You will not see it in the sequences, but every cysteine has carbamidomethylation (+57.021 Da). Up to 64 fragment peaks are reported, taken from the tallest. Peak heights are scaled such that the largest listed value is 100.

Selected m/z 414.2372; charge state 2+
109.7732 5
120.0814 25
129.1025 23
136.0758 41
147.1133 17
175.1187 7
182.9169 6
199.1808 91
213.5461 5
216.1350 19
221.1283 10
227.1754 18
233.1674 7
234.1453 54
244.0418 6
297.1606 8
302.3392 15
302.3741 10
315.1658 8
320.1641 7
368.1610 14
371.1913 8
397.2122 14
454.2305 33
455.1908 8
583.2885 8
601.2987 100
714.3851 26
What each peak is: imm F 120.0814, y1-H2O 129.1025, imm Y 136.0758, y1 147.1133, a2 199.1808, y2-H2O 216.1350, b2 227.1754, y2 234.1453, int. FGY 368.1610, y3 397.2122, y4 454.2305, int. FGYS 455.1908, y5-H2O 583.2885, y5 601.2987, y6 714.3851
Possible identities: {"LLFGYSK": "confident"}
Mods: none | Theoretical neutral mass: 826.4589 Da | Precursor error: +1.2 ppm | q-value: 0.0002 | From protein: Glycerol-3-phosphate O-acyltransferase 2 (GPT2, P36148) | Position in protein: 390-396 | Residues the ladder does not order: none

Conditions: The sample is from Saccharomyces cerevisiae. Sample conditions: material: isolated mitochondria; extract: digitonin-solubilised protein complexes, blue native gel slice; fraction: gel slice 113. The digestion used trypsin. Measurements were performed with Orbitrap Exploris 480 as the instrument.